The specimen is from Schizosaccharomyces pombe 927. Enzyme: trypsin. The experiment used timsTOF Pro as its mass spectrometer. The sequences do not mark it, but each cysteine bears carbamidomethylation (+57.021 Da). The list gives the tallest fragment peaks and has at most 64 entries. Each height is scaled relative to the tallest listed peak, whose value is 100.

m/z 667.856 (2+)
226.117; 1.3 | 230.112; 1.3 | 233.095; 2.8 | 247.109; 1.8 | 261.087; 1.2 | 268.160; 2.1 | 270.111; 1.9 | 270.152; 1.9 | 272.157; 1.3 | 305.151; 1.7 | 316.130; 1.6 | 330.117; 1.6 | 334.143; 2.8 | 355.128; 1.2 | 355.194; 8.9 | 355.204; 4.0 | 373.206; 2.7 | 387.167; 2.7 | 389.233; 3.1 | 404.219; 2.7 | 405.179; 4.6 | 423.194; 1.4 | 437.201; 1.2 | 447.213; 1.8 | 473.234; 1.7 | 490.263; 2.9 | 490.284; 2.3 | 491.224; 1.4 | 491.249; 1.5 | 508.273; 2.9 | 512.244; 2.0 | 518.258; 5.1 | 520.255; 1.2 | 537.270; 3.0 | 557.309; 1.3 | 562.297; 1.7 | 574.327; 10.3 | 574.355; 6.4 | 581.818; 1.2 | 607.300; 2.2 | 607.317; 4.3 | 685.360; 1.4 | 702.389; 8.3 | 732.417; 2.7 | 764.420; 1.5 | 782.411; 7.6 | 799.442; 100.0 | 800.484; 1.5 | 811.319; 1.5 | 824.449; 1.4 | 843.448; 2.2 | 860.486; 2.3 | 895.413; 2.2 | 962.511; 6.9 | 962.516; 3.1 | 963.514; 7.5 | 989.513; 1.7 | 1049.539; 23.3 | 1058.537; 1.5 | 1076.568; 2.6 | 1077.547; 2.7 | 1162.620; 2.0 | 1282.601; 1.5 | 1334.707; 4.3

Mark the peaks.
y5 = 574.327; y6 = 702.389; y7 = 799.442; y8 = 962.511; y9 = 1049.539; y10 = 1162.620; y10++ = 581.818; b4 = 373.206; y5-NH3 = 557.309; y6-NH3 = 685.360; y7-NH3 = 782.411; y8-NH3++ = 473.234; b4-H2O = 355.194; b5-H2O = 518.258; precursor = 1334.707; internal PQ = 226.117; internal TQ = 230.112; internal PQGTQ = 512.244; y8 M+1 = 963.514

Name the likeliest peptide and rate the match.
TALSYPQGTQIR [99%]

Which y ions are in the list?
y5, y6, y7, y8, y9 and y10.

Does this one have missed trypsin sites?
No missed sites.

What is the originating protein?
Siderophore iron transporter 2 (str2, O94607), residues 535 to 546.

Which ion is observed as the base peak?
Ion y7 is the peak at m/z 799.442: the last 7 residues (PQGTQIR), charge 1+.